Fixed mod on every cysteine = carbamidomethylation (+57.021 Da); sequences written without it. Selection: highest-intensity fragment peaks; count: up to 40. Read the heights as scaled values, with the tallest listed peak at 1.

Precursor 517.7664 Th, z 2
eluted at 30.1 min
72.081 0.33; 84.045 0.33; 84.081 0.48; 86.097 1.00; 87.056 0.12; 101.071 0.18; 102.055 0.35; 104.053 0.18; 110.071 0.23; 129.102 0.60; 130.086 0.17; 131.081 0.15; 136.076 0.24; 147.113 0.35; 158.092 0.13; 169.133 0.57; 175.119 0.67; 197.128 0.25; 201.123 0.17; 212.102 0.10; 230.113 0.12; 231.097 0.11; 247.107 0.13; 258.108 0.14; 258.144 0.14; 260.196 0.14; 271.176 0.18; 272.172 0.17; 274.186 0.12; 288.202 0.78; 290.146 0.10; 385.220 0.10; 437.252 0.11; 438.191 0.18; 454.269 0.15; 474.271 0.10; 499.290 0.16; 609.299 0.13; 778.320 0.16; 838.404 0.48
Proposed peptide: PVTQGDVYR
Assignment confidence: 95%
Modified residues: none; Formula: C45H71N13O15; Bonds covered: 4 of 8; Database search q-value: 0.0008; Species: Mus musculus; Observed mass: 1033.518 Da; Residues the ladder does not order: P1-V2, T3-Q4, G5-D6, V7-Y8
Peaks accounted for: 72.081 Imm-V | 84.045 Imm-Q-NH3 | 101.071 Imm-Q | 136.076 Imm-Y | 158.092 y1-NH3 | 169.133 a2 | 175.119 y1 | 197.128 b2 | 437.252 y3 | 609.299 y5 | 838.404 y7

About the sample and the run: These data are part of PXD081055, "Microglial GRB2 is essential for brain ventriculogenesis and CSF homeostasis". organism=Mus musculus. The digestion used trypsin. MS/MS on Q Exactive Plus, fragmentation by HCD.